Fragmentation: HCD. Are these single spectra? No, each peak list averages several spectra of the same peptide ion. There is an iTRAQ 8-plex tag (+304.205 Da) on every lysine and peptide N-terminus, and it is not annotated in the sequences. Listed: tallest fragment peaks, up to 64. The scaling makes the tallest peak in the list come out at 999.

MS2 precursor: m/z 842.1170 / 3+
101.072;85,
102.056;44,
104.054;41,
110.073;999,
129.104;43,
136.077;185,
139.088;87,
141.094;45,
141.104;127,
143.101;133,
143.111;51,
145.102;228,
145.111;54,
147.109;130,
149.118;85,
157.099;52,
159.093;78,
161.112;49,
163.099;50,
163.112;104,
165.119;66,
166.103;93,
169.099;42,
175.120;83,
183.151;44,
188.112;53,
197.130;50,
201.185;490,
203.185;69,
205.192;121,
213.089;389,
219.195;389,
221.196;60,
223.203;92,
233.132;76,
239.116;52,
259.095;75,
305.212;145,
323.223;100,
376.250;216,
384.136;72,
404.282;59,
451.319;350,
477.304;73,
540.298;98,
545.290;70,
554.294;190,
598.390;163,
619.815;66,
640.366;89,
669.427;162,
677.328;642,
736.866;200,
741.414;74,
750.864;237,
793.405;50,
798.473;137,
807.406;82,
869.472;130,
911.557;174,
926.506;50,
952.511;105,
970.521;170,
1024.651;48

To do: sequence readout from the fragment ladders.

Given a precursor m/z of 842.1170 and a charge of 3+, the neutral mass equals 2523.329 Da.

y series (read from the C-terminus; start 19.018, water plus a proton):
y1 451.319: +432.301 = K(+304.21)
y2 598.390: +147.071 = F
y3 669.427: +71.037 = A
y4 798.473: +129.046 = E
y5 911.557: +113.084 = L/I
y6 1024.651: +113.094 = L/I
MH+ minus the last y ion: 1499.69 = a gap, not read here

For the b series, read from the N-terminus and start from a proton (1.007):
b1 376.250: +375.243 = A with the terminal +304.21
b2 477.304: +101.054 = T
b3 640.366: +163.062 = Y
b4 741.414: +101.048 = T
b5 869.472: +128.058 = Q
b6 970.521: +101.049 = T

The complement of y 1024.651 lies 530.17 from b 970.521: a gap, not read here

Result: ATYTQT[530.17]LLEAFK, incomplete where a mass is shown. Any L could be I.

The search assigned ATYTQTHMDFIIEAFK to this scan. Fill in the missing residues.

HMDF accounts for the 530.17 gap (calc. 530.195).
Its calculated mass is 2523.329 Da, and the precursor gives 2523.329.

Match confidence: firm
Fragment matches: imm. Q = 101.07 | imm. E = 102.06 | imm. M = 104.05 | imm. H = 110.07 | imm. Y = 136.08 | internal-TH = 239.12 | whole tag = 305.21 | b1 = 376.25 | internal-HMD = 384.14 | y1 = 451.32 | b2 = 477.30 | b7-H2O(2+) = 545.29 | b7(2+) = 554.29 | y2 = 598.39 | b8(2+) = 619.82 | b3 = 640.37 | y3 = 669.43 | b9(2+) = 677.33 | b4 = 741.41 | b10(2+) = 750.86 | y4 = 798.47 | b11(2+) = 807.41 | b5 = 869.47 | y5 = 911.56 | b6-H2O = 952.51 | b6 = 970.52 | y6 = 1024.65